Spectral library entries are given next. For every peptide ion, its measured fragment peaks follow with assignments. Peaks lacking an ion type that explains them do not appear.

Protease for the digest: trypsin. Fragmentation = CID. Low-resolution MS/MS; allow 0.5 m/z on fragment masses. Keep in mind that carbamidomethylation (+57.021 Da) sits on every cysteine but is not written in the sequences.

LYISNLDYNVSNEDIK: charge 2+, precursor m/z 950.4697
504.2 19 y4
574.2 15 b5-NH3
618.2 24 y5
687.2 16 y6-H2O or b6-NH3
704.3 20 b6
705.3 92 y6
706.4 31 y6+i
804.3 23 y7
812.6 47 y14(2+)
819.4 18 b7
894.4 32 y15(2+)
901.4 23 y8-NH3
918.4 64 y8
919.4 31 y8+i
941.7 52 precursor-H2O(2+)
982.5 16 b8
1081.5 46 y9
1178.5 26 y10-H2O or b10-NH3
1195.5 41 b10
1196.6 100 y10
1197.5 37 y10+i
1309.6 32 y11
1510.7 34 y13
1640.7 17 b14
Conf.: confident

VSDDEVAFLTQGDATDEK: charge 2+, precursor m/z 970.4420
716.3 60 b7
735.3 93 y7
863.3 52 y8 or b8
946.4 26 y9-H2O
961.4 72 precursor-H2O(2+)
964.3 30 y9
1059.4 27 b10-H2O or y10-H2O
1077.5 100 y10
1078.5 81 y10+i
1205.6 39 b11
1224.6 61 y11
1225.8 47 y11+i
1278.5 29 y12-NH3
1295.6 47 y12
1296.6 36 y12+i
1394.7 44 y13
Conf.: confident